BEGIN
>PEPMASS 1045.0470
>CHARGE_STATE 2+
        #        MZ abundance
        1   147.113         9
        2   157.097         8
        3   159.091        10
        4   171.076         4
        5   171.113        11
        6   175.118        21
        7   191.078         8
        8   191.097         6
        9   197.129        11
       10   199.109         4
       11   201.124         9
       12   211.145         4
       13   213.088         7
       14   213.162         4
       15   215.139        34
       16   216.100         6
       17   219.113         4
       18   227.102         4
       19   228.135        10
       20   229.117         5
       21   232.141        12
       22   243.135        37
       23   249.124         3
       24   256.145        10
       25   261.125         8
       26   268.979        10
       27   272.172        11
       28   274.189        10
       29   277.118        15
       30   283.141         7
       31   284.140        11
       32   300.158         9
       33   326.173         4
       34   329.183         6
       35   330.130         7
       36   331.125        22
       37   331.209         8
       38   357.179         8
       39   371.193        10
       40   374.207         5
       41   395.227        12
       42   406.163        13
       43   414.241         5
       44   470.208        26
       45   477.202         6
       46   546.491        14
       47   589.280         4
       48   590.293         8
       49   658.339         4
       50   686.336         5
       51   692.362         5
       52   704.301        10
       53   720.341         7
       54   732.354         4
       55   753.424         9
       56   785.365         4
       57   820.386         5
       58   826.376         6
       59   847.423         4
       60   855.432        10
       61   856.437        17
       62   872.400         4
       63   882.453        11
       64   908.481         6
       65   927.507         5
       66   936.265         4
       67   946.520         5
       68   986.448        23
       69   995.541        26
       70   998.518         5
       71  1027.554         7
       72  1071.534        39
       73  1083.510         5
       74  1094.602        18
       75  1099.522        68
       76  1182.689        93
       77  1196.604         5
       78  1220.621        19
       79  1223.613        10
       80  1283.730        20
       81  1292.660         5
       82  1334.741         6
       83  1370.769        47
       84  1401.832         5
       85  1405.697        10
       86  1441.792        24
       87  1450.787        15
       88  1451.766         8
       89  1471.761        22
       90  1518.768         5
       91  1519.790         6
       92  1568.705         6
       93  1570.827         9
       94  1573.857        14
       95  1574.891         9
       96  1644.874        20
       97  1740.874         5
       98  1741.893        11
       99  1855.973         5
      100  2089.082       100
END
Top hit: ELFEEASTPGQLTELIVGR
Estimated probability: 0.98
PTMs: none | Chemical formula: C92H149N23O32 | Precursor mass error: +2.7 ppm | Bonds covered: 9 of 18 | Source protein: Phthiocerol synthesis polyketide synthase type I PpsE (ppsE1, A0ABY3YRZ8) | Residues: 976-994 | Protein's organism: Streptomyces rimosus | Observed mass: 2088.079 Da | Order taken from the database: E1-L2, F3-E4, P9-I16
Ions assigned:
175.12 y1
232.14 y2
331.21 y3
1182.69 y11
1283.73 y12
1370.77 y13
1441.79 y14
1570.83 y15
243.14 b2
986.45 b9-H2O
1740.87 b16-H2O
215.14 a2
2089.08 precursor
283.14 int. PGQ
330.13 int. EEA
357.18 int. ASTP
406.16 int. FEE
477.20 int. FEEA

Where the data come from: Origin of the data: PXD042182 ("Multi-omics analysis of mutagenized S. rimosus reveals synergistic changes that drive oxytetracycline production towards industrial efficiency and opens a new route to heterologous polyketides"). Organism: Streptomyces rimosus subsp. rimosus. The sample: material: cells. Proteolysis: trypsin. The mass spectrometer was Q Exactive HF. The software merged each recognised isotope cluster into one peak at charge 1.